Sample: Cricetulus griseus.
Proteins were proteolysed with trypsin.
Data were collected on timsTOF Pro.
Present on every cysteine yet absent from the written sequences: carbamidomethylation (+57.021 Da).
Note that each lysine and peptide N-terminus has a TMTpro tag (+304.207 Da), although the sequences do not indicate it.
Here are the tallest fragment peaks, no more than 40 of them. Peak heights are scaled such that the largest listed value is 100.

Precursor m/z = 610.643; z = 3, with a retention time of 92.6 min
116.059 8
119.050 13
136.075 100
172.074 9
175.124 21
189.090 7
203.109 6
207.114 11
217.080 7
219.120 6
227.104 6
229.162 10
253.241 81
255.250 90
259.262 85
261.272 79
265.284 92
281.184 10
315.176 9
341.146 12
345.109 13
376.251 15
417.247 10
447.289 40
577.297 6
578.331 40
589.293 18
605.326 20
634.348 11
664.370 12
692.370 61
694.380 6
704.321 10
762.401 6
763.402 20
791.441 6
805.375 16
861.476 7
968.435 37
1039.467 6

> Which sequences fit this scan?
AAMNVAYTDGDLER
Confidence: 90%

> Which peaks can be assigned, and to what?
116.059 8 n/a
119.050 13 n/a
136.075 100 imm. Y
172.074 9 n/a
175.124 21 n/a
189.090 7 n/a
203.109 6 n/a
207.114 11 n/a
217.080 7 n/a
219.120 6 n/a
227.104 6 n/a
229.162 10 n/a
253.241 81 n/a
255.250 90 n/a
259.262 85 n/a
261.272 79 n/a
265.284 92 n/a
281.184 10 n/a
315.176 9 n/a
341.146 12 n/a
345.109 13 n/a
376.251 15 b_1
417.247 10 y_3
447.289 40 b_2
577.297 6 n/a
578.331 40 b_3
589.293 18 y_5
605.326 20 n/a
634.348 11 n/a
664.370 12 n/a
692.370 61 b_4
694.380 6 n/a
704.321 10 y_6
762.401 6 n/a
763.402 20 n/a
791.441 6 b_5
805.375 16 y_7
861.476 7 n/a
968.435 37 y_8
1039.467 6 y_9

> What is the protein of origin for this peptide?
Multifunctional protein CAD (Cad, A0A9J7GDP4), residues 1096 to 1109; number of other genes with the same peptide: 1.

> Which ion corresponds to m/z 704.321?
m/z 704.321 is labelled y_6, which refers to the last 6 residues (DGDLER), charge 1+.